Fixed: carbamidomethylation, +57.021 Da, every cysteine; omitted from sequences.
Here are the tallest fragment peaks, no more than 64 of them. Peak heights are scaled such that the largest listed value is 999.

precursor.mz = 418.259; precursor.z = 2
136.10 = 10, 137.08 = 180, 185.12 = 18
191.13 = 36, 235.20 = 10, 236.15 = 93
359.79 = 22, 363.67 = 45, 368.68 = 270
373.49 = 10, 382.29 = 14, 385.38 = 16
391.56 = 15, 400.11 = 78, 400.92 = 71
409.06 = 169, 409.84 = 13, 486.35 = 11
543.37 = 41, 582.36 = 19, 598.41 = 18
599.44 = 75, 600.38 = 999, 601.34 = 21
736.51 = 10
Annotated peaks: {"543.37": "y5", "600.38": "y6", "368.68": "y7²⁺", "236.15": "b2", "359.79": "y7-H2O²⁺", "409.06": "parent-H2O²⁺", "601.34": "y6+i"}
Possible sequences:
1. VK(+8)GGTVTR(+10), confident
PTMs: a heavy SILAC label on K2 and a heavy SILAC label on R8; Elemental formula: C22[13C]12H64N6[15N]6O11; Calculated mass: 834.5042 Da; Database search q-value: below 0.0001; From protein: Large ribosomal subunit protein bL20 (rplT, A6QHL2); Observed mass: 834.503 Da; Order not shown by the fragments: G4-R8

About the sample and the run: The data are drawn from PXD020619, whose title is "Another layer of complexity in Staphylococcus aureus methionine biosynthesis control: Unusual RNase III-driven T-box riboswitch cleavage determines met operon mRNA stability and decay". The sample analysed here came from Staphylococcus aureus subsp. aureus str. Newman. Proteins were proteolysed with trypsin. Precursors were fragmented using CID. Low-resolution MS/MS; allow 0.5 m/z on fragment masses.